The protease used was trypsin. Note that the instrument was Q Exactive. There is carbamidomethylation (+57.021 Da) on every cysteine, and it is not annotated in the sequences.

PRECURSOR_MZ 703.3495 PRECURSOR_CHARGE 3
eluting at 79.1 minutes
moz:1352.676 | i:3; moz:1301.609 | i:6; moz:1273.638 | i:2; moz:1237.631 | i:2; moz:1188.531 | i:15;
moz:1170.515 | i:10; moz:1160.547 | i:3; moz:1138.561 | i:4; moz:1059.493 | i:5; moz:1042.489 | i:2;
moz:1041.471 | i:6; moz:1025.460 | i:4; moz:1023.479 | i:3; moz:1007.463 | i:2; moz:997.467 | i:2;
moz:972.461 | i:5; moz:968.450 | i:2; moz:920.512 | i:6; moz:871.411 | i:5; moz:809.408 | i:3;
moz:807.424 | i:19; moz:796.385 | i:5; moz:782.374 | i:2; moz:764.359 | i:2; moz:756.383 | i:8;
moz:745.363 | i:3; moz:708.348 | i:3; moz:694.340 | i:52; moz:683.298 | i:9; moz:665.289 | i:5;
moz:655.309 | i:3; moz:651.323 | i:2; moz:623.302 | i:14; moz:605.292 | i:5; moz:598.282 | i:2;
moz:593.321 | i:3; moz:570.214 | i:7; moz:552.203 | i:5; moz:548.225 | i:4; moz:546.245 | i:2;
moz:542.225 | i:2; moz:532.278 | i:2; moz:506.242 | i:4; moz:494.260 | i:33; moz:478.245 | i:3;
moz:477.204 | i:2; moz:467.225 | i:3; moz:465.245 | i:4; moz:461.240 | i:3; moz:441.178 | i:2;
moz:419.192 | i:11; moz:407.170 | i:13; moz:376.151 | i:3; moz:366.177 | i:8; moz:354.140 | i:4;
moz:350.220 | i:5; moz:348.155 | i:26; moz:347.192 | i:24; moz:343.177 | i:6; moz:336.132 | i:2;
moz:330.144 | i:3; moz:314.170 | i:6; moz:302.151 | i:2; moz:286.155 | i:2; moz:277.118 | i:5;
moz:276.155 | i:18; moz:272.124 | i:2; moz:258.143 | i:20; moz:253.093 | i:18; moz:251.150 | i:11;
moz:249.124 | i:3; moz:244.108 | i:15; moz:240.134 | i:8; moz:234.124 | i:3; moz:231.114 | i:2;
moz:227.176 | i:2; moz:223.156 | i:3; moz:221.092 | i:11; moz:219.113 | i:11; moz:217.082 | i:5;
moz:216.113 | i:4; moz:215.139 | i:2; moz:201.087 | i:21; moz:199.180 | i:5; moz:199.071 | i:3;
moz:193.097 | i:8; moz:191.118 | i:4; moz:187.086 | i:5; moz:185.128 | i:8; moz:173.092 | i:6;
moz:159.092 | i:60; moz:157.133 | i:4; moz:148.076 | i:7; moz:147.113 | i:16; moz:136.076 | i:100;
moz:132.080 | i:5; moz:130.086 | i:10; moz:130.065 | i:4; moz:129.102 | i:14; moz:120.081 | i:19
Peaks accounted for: 120.081 (immonium F); 129.102 (y1-H2O); 130.086 (y1-NH3); 136.076 (immonium Y); 147.113 (y1); 157.133 (int(IA-CO)); 159.092 (immonium W); 173.092 (int(AE-CO)); 185.128 (int(IA)); 191.118 (int(FA-CO)); 193.097 (a2); 199.071 (int(DT-H2O)); 199.180 (int(LI-CO)); 201.087 (int(AE)); 216.113 (int(GW-CO)); 217.082 (int(DT)); 219.113 (int(FA)); 221.092 (b2); 223.156 (int(LH-CO)); 227.176 (int(LI)); 244.108 (int(GW)); 249.124 (int(EF-CO)); 251.150 (int(LH)); 253.093 (int(HD)); 258.143 (y2-H2O); 276.155 (y2); 277.118 (int(EF)); 286.155 (int(WV)); 314.170 (int(IAE)); 330.144 (int(AEF-H2O)); 336.132 (int(HDT-H2O)); 343.177 (int(GWV)); 347.192 (y3); 348.155 (int(AEF)); 350.220 (int(VLH)); 354.140 (int(HDT)); 366.177 (int(LHD)); 407.170 (b3); 419.192 (int(AEFA)); 461.240 (int(IAEF)); 465.245 (int(VLHD)); 467.225 (int(LHDT)); 478.245 (a4); 494.260 (y4); 506.242 (b4); 605.292 (y5-H2O); 623.302 (y5); 694.340 (y6); 745.363 (y13^2); 756.383 (b6); 807.424 (y7); 871.411 (b7); 920.512 (y8); 972.461 (b8); 1041.471 (b9-H2O); 1059.493 (b9); 1170.515 (b10-H2O); 1188.531 (b10); 1237.631 (y11); 1301.609 (b11)
Proposed peptide: YGWVLHDTSELIAEFAEK
Probability correct: 0.99
Mods: none
Elemental formula: C98H142N22O30
Monoisotopic mass: 2107.0262 Da
Precursor mass error: +0.2 ppm
Precursor neutral mass: 2107.027 Da